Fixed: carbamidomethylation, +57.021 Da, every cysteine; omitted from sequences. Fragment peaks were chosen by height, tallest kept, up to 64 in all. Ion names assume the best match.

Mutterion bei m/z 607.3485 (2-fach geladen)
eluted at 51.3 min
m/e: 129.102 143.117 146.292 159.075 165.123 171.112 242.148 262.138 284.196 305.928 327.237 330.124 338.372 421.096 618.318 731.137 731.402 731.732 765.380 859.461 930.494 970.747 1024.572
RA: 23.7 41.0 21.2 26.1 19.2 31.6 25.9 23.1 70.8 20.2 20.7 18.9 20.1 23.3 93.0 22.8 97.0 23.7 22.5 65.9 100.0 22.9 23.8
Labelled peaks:
618.318	y6
731.402	y7 +L
859.461	y8 +Q
930.494	y9 +A
171.112	b2 +GL
284.196	b3 +I
143.117	a2
242.148	internal-QL
Suggested sequence: GLIAQLSDIAGR - 90%
Formula: C52H92N16O17
Precursor error: -0.2 ppm
Cleavages seen: 5 of 11
Neutral mass: 1212.682 Da
Order taken from the database: G1-L2, S7-R12

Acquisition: Proteolytic enzyme: trypsin. Run on Orbitrap Fusion Lumos, fragmented with HCD.